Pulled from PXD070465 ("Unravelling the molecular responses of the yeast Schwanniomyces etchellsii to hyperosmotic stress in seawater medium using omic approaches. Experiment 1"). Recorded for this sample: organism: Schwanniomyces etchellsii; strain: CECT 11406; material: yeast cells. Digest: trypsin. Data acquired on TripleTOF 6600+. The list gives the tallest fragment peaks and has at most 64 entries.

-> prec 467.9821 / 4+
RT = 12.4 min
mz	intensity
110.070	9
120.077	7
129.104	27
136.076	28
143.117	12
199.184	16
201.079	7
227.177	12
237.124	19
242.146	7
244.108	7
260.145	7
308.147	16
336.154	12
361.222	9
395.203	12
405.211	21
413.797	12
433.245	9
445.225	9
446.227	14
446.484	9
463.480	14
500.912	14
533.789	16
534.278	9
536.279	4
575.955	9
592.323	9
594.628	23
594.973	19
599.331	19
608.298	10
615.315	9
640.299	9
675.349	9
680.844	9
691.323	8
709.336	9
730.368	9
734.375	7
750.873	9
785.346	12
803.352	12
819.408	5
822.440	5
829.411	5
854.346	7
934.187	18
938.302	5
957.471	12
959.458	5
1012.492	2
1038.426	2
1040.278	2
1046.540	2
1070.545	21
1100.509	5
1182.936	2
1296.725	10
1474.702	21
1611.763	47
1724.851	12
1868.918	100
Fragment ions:
y6^2: 405.211
y8^2: 533.789
y9^2: 615.315
y10^2: 680.844
y11: 1474.702
y12: 1611.763
y13: 1724.851
y14^3: 594.628
b4: 395.203
b7: 803.352
y4-NH3^2: 237.124
b7-H2O: 785.346
parent-H2O^4: 463.480
Imm-H: 110.070
Imm-Y: 136.076
Top hit: SGIHNMYKEYRDVTR - 99%
Formula: C80H125N25O25S
Calculated mass: 1867.8999 Da
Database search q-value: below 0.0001
Stretches of unproven order: K8-E9, Y10-R15